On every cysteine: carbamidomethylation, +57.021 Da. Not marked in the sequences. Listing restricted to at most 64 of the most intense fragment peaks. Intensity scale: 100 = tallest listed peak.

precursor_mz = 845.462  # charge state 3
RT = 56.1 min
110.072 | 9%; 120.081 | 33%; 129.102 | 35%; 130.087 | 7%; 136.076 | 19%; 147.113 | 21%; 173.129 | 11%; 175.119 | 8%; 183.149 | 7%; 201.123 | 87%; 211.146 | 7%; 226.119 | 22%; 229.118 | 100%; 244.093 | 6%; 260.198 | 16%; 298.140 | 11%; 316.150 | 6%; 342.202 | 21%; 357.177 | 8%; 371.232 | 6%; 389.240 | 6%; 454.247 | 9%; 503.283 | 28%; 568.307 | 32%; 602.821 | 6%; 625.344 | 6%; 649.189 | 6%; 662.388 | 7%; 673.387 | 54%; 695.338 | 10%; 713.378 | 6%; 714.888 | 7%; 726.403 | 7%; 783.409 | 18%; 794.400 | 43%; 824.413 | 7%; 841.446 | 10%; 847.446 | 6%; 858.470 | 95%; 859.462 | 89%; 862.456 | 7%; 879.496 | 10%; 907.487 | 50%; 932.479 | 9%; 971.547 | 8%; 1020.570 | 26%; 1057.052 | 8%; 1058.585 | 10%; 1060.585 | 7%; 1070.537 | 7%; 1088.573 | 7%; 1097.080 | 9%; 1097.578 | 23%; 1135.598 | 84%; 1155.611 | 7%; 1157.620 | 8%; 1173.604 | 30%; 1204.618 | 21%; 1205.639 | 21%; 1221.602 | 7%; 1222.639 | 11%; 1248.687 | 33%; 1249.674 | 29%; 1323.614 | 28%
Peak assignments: 147.113 [y1] | 260.198 [y2] | 389.240 [y3] | 503.283 [y4] | 673.387 [y6] | 858.470 [y8] | 971.547 [y9] | 1058.585 [y10] | 1173.604 [y11] | 1097.080 [y20^2] | 229.118 [b2] | 342.202 [b3] | 1020.570 [b9] | 1135.598 [b10] | 568.307 [b10^2] | 1248.687 [b11] | 129.102 [y1-18] | 130.087 [y1-17] | 371.232 [y3-18] | 841.446 [y8-17] | 1155.611 [y11-18] | 1088.573 [y20-17^2] | 201.123 [a2] | 183.149 [internal-LP-28] | 211.146 [internal-LP] | 244.093 [internal-QD] | 298.140 [internal-LDS-18] | 316.150 [internal-LDS] | 357.177 [internal-LQD] | 1097.578 [y20^2 isotope]
Hits: {"DILPPKLQDDILDSLGQGINELK": "99%"}
Calculated mass: 2533.3639 Da | Backbone bonds with an ion: 14 of 22 | Source protein: DENN domain-containing protein 2D (DENND2D, Q9H6A0) | Protein positions: 344-366 | Species: Homo sapiens

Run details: The sample was prepared from Homo sapiens. Digestion: trypsin. The fragments were produced by HCD.